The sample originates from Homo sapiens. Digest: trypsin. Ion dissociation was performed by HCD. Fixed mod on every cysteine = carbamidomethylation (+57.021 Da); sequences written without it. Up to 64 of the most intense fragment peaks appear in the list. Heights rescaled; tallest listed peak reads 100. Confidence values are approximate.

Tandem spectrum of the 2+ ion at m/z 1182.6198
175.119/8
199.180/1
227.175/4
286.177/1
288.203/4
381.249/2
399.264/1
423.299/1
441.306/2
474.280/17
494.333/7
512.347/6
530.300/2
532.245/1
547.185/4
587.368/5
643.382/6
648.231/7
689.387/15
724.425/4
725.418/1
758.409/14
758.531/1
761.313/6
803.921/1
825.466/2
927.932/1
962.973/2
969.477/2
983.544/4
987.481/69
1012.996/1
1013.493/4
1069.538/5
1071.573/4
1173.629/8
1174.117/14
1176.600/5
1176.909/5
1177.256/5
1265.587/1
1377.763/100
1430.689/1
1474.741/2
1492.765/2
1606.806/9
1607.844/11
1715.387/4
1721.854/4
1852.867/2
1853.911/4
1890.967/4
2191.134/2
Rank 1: LILTAMDGGDPPLSGTTHIWIR
Certainty: 99%
Other possibilities: none in contention
Modifications: none
Chemical formula: C106H170N28O31S
Calculated monoisotopic mass: 2363.2308 Da
Mass error: -2.4 ppm
Matched intensity: 78%
Source protein: Protocadherin gamma-B1 (PCDHGB1, Q9Y5G3)
Peak assignments:
175.119/8 = y1
199.180/1 = a2
227.175/4 = b2
286.177/1 = int(LTA)
288.203/4 = y2
381.249/2 = ?
399.264/1 = ?
423.299/1 = b4-H2O
441.306/2 = b4
474.280/17 = y3
494.333/7 = b5-H2O
512.347/6 = b5
530.300/2 = ?
532.245/1 = ?
547.185/4 = ?
587.368/5 = y4
643.382/6 = b6
648.231/7 = ?
689.387/15 = y12(2+)
724.425/4 = y5
725.418/1 = ?
758.409/14 = b7
758.531/1 = ?
761.313/6 = ?
803.921/1 = y15(2+)
825.466/2 = y6
927.932/1 = ?
962.973/2 = ?
969.477/2 = b10-H2O
983.544/4 = y8
987.481/69 = b10
1012.996/1 = y19(2+)
1013.493/4 = ?
1069.538/5 = y20(2+)
1071.573/4 = ?
1173.629/8 = prec-H2O(2+)
1174.117/14 = prec-NH3(2+)
1176.600/5 = ?
1176.909/5 = ?
1177.256/5 = ?
1265.587/1 = ?
1377.763/100 = y12
1430.689/1 = ?
1474.741/2 = ?
1492.765/2 = y13
1606.806/9 = ?
1607.844/11 = ?
1715.387/4 = ?
1721.854/4 = y16
1852.867/2 = ?
1853.911/4 = ?
1890.967/4 = b19
2191.134/2 = ?